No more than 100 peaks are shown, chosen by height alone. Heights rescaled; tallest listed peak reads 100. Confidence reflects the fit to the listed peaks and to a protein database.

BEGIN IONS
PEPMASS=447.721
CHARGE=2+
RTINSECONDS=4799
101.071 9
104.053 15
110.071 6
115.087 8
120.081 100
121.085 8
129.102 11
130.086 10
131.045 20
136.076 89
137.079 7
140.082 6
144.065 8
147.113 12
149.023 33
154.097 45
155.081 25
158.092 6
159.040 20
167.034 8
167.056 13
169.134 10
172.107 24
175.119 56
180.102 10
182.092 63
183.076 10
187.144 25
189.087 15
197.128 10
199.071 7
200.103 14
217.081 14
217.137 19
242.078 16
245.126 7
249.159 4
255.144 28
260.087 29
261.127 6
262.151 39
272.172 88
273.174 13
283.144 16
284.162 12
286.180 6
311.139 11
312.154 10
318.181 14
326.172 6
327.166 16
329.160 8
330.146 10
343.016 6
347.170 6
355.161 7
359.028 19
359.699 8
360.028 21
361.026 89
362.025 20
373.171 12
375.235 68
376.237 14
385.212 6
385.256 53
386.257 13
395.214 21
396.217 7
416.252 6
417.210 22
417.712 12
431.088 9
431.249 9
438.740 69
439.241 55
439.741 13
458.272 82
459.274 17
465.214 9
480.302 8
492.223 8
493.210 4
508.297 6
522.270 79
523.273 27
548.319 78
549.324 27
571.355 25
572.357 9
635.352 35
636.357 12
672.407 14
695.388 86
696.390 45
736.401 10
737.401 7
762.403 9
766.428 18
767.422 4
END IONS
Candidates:
#1 [Carbamyl]-DTLM[Oxidation]ISR | probable, 90%
Explained intensity: 29%
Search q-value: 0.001
Measured neutral mass: 893.427 Da
Order not fixed by the main ion series: none
Fragment matches:
  104.053 imm. M
  131.045 a1
  158.092 y1-17
  159.040 b1
  175.119 y1
  242.078 b2-18
  245.126 y2-17
  260.087 b2
  262.151 y2
  286.180 y5-64^2
  318.181 y5^2
  355.161 b3-18
  359.699 y6-18^2
  373.171 b3
  375.235 y3
  376.237 y3 iso1
  458.272 y4-64
  459.274 y4-64 iso1
  522.270 y4
  523.273 y4 iso1
  571.355 y5-64
  572.357 y5-64 iso1
  635.352 y5
  636.357 y5 iso1
  672.407 y6-64
  736.401 y6
  737.401 y6 iso1

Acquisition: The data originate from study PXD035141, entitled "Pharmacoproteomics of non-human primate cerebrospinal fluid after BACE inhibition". The biological source of the sample is Macaca mulatta. Recorded for this sample: material: cerebrospinal fluid. The protease here was trypsin. For these measurements the instrument was Q Exactive and fragmentation was done by HCD.